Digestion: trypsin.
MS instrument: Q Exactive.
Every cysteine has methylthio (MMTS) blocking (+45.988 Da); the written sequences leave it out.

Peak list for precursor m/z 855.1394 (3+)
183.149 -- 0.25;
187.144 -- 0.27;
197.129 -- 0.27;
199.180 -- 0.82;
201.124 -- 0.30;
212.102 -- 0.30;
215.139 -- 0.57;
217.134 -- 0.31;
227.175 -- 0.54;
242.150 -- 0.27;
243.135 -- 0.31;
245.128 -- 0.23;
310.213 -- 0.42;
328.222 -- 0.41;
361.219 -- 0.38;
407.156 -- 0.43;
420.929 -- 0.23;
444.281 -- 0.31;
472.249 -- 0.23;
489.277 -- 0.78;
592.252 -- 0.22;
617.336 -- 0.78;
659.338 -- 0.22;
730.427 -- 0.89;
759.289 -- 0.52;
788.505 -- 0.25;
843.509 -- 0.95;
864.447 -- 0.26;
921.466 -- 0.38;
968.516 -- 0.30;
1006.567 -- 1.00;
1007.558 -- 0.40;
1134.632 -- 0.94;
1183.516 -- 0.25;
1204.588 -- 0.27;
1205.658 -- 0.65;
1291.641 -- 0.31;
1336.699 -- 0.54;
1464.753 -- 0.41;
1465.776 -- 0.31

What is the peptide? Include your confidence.
* IITITGTASQIQMAQYLLQQSVR [confident]

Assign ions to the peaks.
361.219 y3 +SVR
489.277 y4 +Q
617.336 y5 +Q
730.427 y6 +L
843.509 y7 +L
1006.567 y8 +Y
1134.632 y9 +Q
1205.658 y10 +A
1336.699 y11 +M
1464.753 y12 +Q
227.175 b2 +II
328.222 b3 +T
472.249 y4-NH3
310.213 b3-H2O
199.180 a2
187.144 internal IT-CO
197.129 internal IT-H2O
215.139 internal IT
242.150 internal QI

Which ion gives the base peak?
m/z 1006.567, ion y8, the last 8 residues (YLLQQSVR), charge 1+.

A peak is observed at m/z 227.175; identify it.
The identity of the m/z 227.175 peak is b2: the first 2 residues (II), charge 1+.